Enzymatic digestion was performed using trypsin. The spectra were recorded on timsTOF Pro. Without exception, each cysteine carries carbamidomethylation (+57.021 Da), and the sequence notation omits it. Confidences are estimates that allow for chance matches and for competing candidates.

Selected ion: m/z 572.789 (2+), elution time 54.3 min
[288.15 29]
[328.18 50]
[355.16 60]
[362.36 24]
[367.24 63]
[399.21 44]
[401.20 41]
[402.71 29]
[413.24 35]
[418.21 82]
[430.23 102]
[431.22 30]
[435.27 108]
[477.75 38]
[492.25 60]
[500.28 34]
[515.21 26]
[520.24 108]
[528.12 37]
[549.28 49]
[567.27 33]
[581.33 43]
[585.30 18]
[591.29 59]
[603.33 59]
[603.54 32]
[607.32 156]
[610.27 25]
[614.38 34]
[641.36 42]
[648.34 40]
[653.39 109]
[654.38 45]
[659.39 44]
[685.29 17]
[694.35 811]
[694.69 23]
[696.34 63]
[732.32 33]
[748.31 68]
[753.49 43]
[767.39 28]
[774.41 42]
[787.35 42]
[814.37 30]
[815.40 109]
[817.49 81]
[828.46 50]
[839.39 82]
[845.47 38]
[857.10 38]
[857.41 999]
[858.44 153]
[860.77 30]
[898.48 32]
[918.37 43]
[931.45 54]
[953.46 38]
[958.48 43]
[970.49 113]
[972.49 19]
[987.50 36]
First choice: SSLYSGDLFR
Confidence in the match: 0.99
Modified residues: none | Chemical formula: C51H77N13O17 | Observed mass: 1143.563 Da
Matched peaks: 435.27 y3, 607.32 y5, 694.35 y6, 857.41 y7, 970.49 y8, 288.15 b3, 839.39 y7-H2O, 953.46 y8-NH3, 520.24 b5-H2O